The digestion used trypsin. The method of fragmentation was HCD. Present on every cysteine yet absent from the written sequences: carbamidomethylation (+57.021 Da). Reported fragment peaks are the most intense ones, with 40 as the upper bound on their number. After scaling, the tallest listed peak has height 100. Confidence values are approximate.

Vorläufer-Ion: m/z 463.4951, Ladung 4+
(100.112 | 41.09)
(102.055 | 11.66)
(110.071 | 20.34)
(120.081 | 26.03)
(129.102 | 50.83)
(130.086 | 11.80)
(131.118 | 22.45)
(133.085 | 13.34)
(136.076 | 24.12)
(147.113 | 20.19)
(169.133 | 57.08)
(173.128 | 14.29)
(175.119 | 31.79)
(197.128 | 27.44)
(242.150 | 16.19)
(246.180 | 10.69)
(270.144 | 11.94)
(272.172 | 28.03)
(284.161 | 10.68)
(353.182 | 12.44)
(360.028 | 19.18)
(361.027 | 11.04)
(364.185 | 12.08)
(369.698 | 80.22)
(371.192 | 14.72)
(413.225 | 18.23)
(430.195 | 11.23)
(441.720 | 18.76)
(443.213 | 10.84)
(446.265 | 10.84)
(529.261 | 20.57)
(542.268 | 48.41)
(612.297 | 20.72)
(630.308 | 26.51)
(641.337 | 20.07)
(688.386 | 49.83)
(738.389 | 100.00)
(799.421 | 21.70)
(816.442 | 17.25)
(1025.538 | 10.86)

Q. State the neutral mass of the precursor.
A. The value is 1849.951 Da, the product of (m/z − 1.00728) and 4.

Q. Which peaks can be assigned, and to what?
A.
ion	m/z
immonium E	102.055
immonium H	110.071
internal PV-CO	169.133
y1	175.119
internal PV	197.128
internal PVS	284.161
b7²⁺	364.185
y6²⁺	369.698
internal PVSS	371.192
y3	413.225
b4	430.195
b5	529.261
y4	542.268
b6-H2O	612.297
b6	630.308
y5	641.337
y6	738.389
y9	1025.538

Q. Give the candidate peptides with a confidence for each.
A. DGKEVTPVSSIPVETHR
Assignment confidence: 0.99

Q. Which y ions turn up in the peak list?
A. y1, y3, y4, y5, y6 and y9.